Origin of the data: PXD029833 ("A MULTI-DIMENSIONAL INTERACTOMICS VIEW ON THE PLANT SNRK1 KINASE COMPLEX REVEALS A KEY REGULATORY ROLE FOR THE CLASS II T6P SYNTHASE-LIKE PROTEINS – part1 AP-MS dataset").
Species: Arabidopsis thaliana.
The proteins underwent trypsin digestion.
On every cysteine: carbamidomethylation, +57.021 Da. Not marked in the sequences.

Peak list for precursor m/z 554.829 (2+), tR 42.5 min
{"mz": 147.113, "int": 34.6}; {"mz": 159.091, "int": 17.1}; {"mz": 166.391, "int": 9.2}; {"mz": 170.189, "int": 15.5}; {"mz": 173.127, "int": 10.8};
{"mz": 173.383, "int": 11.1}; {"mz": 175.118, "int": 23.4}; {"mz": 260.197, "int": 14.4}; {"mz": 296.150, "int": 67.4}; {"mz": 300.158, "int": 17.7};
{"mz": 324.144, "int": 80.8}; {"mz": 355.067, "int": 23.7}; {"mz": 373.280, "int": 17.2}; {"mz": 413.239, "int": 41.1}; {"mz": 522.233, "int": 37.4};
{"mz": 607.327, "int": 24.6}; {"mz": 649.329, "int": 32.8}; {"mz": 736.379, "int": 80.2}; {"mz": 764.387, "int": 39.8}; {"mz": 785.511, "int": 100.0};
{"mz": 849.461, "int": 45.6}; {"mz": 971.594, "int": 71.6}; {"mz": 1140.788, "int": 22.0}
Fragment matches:
147.113  y1
260.197  y2
373.280  y3
785.511  y7
971.594  y8
324.144  b2
736.379  b6
849.461  b7
296.150  a2
300.158  int VAE
413.239  int IVAE
159.091  imm. W
Ranked matches:
#1 HWIVAEIIK - confident
PTMs: none | Elemental formula: C54H85N13O12 | Explained intensity: 70% | Observed mass: 1107.643 Da | Order not fixed by the main ion series: I3-E6